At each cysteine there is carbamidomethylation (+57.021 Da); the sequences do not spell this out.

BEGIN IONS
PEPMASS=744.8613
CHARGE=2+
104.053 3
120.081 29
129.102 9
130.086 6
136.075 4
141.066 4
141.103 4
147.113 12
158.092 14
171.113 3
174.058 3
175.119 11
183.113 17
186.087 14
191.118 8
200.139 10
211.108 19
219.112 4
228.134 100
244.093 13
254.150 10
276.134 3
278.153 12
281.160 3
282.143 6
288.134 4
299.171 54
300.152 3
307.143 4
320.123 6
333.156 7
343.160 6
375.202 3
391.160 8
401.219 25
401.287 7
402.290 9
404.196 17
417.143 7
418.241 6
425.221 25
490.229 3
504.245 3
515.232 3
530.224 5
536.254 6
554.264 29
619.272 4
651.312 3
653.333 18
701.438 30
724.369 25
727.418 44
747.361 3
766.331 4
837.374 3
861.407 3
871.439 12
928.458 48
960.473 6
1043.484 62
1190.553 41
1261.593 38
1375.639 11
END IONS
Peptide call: INAFDGFAVEFMK - near certain
Mods: none | Elemental formula: C70H101N15O19S | Theoretical neutral mass: 1487.7119 Da | Precursor error: -2.6 ppm | Cleavages seen: 12 of 12 | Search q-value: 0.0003 | Protein match: protein disulfide-isomerase (NEMVEDRAFT_v1g239368, A7RMG9) | Organism: Nematostella vectensis | Precursor neutral mass: 1487.708 Da | Stretches of unproven order: none
Interpreted peaks: 147.113 [y1]; 278.153 [y2]; 425.221 [y3]; 554.264 [y4]; 653.333 [y5]; 724.369 [y6]; 871.439 [y7]; 928.458 [y8]; 1043.484 [y9]; 1190.553 [y10]; 1261.593 [y11]; 1375.639 [y12]; 228.134 [b2]; 299.171 [b3]; 129.102 [y1-H2O]; 130.086 [y1-NH3]; 536.254 [y4-H2O]; 211.108 [b2-NH3]; 281.160 [b3-H2O]; 282.143 [b3-NH3]; 200.139 [a2]; 158.092 [int NA-CO]; 171.113 [int AV]; 186.087 [int NA]; 191.118 [int AF-CO]; 219.112 [int AF]; 276.134 [int GFA]; 320.123 [int FDG]; 333.156 [int NAF]; 375.202 [int GFAV]; 391.160 [int AFDG]; 104.053 [Imm-M]; 120.081 [Imm-F]

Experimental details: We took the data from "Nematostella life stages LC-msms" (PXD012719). Sampled organism(s): Nematostella vectensis. Proteins were cut into peptides with trypsin. Note that the instrument was Q Exactive. Fragments with a clear isotope pattern were recalculated as singly charged ions.